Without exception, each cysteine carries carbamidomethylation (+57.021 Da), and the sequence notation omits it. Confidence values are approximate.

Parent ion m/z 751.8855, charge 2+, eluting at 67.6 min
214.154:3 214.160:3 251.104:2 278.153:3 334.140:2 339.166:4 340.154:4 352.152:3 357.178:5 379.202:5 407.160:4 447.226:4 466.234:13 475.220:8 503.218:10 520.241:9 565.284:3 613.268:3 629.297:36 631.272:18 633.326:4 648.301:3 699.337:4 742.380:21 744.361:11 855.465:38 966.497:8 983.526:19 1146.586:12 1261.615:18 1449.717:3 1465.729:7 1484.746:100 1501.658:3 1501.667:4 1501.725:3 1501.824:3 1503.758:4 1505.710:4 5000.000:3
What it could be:
#1 QLDYQLIYSTMK (almost certain, 99%)
PTMs: none
Molecular formula: C68H107N15O21S
Calculated mass: 1501.7487 Da
Precursor mass error: +5.2 ppm
Backbone bonds with an ion: 9 of 11
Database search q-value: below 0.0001
Stretches of unproven order: Q1-L2, M11-K12
What each peak is:
ion	m/z
a2+	214.154
int. YS	251.104
y2+	278.153
int. YST-H2O	334.140
b3-H2O+	339.166
b3-NH3+	340.154
int. YST	352.152
b3+	357.178
y3+	379.202
int. DYQ	407.160
y4+	466.234
b4-NH3+	503.218
b4+	520.241
y9-NH3++	565.284
y5+	629.297
b5-NH3+	631.272
b5+	648.301
y6+	742.380
b6-NH3+	744.361
y7+	855.465
y8-NH3+	966.497
y8+	983.526
y9+	1146.586
y10+	1261.615

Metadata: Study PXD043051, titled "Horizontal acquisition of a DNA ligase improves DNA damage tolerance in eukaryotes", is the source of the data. Sample from Adineta vaga. The sample: material: whole animal soluble protein extract. Protease for the digest: trypsin. Instrument for these spectra: timsTOF Pro.